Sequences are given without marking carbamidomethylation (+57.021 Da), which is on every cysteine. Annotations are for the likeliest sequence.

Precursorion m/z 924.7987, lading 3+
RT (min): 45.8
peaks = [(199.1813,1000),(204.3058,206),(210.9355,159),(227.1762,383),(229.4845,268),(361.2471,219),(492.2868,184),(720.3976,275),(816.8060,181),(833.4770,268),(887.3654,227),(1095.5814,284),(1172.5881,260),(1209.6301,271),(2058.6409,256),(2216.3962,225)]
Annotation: 361.2471 (y3 +TIK), 492.2868 (y4 +M), 720.3976 (y6 +DI), 833.4770 (y7 +L), 1095.5814 (y9 +DF), 1209.6301 (y10 +N), 1172.5881 (y21²⁺), 227.1762 (b2 +II), 199.1813 (a2)
Proposed peptide: IISDVDKDGSGTIDFNDFLDIMTIK (confidence 90%)
Elemental formula: C122H194N28O43S
Calculated mass: 2771.3575 Da
Precursor error: +6.0 ppm
Explained intensity: 67%
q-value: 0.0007
Neutral mass: 2771.374 Da
Residues the ladder does not order: S3-D4, V5-F15, D17-F18, D20-I21, T23-K25

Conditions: Sample conditions: organism: Plasmodium falciparum; strain: NF54; extract: streptavidin pull-down of biotinylated proteins; method: nanoLC-MS/MS Orbitrap Exploris 480 DDA positive mode. Digestion: trypsin. Ion dissociation was performed by HCD.